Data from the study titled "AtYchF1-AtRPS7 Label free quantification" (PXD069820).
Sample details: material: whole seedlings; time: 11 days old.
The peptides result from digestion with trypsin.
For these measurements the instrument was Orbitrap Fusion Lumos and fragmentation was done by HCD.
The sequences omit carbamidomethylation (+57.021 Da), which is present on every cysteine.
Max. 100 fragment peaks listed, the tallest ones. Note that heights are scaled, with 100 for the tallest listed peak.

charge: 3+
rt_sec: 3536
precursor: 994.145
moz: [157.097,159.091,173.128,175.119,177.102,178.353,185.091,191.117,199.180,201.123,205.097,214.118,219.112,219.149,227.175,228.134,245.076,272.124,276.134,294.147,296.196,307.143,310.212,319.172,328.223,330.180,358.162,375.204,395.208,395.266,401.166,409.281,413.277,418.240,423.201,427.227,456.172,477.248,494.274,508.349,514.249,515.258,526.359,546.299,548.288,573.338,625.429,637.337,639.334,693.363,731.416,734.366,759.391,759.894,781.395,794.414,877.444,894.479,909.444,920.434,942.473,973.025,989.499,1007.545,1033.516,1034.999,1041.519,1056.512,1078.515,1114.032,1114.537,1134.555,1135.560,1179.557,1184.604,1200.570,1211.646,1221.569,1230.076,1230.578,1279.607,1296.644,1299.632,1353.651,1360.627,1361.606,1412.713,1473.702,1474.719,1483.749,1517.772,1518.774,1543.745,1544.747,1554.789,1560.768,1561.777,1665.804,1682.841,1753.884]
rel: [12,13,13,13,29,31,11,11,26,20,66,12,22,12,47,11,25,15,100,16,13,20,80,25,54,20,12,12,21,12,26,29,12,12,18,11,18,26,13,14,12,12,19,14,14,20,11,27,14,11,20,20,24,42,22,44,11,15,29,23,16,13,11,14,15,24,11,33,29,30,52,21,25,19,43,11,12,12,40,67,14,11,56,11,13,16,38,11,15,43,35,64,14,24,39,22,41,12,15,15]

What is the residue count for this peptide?
It contains 28 residues.

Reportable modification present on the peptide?
No, none.

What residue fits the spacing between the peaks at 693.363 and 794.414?
Spacing 101.051 -> threonine (T), residue mass 101.048.

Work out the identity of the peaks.
y1+: 175.12
y3+: 319.17
y4+: 418.24
y5+: 546.30
y6+: 693.36
y7+: 794.41
y8+: 909.44
y9+: 1056.51
y10+: 1184.60
y11+: 1299.63
y12+: 1412.71
y13+: 1483.75
y14+: 1554.79
y15+: 1682.84
y16+: 1753.88
y16++: 877.44
y19++: 1035.00
y20++: 1078.52
y21++: 1114.03
y22++: 1179.56
y23++: 1230.08
y24++: 1279.61
b2+: 205.10
b3+: 276.13
b4+: 423.20
y23-NH3++: 1221.57
a2+: 177.10
a4+: 395.21
internal-FQV: 375.20
y21++ isotope: 1114.54
y23++ isotope: 1230.58

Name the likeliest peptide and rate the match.
GFAFVTMASGEEAQAAIDKFDTFQVSGR
Est. probability: 0.99
Other candidates: -

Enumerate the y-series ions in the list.
y1, y3, y4, y5, y6, y7, y8, y9, y10, y11, y12, y13, y14, y15, y16, y19, y20, y21, y22, y23 and y24.

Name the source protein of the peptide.
RRM domain-containing protein (AXX17_At2g31980, A0A178W0G5), residues 136 to 163; the same sequence is also encoded elsewhere (other genes: 1).

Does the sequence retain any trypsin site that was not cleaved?
Total missed: 1 (after K19).